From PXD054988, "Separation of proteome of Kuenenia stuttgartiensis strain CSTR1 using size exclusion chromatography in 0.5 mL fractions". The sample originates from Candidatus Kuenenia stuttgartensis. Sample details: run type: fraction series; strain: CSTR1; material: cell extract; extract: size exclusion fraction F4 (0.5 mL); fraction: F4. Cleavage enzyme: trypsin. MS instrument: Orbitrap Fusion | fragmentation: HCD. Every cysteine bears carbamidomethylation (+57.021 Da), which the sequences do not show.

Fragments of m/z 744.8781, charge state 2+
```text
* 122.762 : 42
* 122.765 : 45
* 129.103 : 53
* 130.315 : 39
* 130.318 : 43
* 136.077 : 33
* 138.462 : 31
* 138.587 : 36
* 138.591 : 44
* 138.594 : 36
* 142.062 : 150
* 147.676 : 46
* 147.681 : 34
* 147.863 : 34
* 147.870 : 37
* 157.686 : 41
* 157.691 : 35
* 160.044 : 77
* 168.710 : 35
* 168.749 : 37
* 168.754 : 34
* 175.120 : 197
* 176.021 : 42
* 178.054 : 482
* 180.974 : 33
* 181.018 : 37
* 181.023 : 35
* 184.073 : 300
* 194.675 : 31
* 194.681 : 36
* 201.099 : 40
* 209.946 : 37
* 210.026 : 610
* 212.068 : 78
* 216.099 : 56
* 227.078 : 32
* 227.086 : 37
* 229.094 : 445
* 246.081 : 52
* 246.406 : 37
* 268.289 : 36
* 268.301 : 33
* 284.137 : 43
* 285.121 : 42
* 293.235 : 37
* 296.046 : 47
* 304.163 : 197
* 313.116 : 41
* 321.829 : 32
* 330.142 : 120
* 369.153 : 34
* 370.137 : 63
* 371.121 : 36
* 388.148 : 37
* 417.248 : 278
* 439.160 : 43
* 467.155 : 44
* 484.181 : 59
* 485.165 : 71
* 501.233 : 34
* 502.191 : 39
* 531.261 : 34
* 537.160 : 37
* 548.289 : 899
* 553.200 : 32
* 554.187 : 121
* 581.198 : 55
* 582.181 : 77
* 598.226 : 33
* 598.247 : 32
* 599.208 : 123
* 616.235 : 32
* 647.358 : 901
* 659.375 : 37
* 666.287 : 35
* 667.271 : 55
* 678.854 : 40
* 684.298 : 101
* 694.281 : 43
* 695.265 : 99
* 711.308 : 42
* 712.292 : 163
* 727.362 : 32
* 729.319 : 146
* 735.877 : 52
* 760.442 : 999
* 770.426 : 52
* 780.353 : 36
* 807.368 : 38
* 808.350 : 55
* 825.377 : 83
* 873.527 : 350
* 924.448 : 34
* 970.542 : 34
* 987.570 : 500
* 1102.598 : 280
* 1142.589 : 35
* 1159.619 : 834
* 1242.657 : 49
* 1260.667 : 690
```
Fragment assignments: no ion series assigned
Plausible peptides: unassigned
Measured neutral mass: 1487.742 Da